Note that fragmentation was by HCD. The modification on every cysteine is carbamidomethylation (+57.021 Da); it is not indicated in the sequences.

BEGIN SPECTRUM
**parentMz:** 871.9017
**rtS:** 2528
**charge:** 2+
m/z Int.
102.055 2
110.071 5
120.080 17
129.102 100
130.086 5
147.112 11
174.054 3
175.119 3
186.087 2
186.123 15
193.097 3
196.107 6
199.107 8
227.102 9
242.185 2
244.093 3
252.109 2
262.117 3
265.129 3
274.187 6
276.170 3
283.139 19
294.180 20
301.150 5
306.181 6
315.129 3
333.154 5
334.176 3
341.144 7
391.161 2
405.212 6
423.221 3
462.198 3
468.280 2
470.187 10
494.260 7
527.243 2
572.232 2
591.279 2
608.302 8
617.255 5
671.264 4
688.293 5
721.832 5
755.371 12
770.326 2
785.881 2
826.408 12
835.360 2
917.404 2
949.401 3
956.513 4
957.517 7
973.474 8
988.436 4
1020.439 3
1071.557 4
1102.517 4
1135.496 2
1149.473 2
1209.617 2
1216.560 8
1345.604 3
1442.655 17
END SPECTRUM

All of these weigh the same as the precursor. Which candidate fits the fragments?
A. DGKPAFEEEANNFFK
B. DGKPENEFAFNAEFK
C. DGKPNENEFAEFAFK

DGKPENEFAFNAEFK, option B.

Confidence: secure, 99%
Matched peaks: y1-H2O (129.102), y2 (294.180), b3-H2O (283.139), y12 (1442.655), immonium F (120.080), int(GK) (186.123), y6 (755.371), y7 (826.408), y1 (147.112), int(PENE) (470.187), int(PE) (227.102), y8 (973.474), y5 (608.302), int(PE-CO) (199.107), y10 (1216.560), int(PEN) (341.144), y4 (494.260), y3-H2O (405.212), int(AFN) (333.154), y12^2+ (721.832), int(PENEF) (617.255), int(PENEFA) (688.293), y1-NH3 (130.086), b3 (301.150), y9 (1102.517), b9 (988.436), int(EN) (244.093), int(NEFA) (462.198), y11 (1345.604), int(NAE) (315.129), y3 (423.221), int(FN) (262.117), y2-H2O (276.170), b7 (770.326), b5 (527.243), b8 (917.404), int(NEF) (391.161), y13^2+ (785.881), int(NA) (186.087), b10 (1135.496), y5-NH3 (591.279), immonium E (102.055)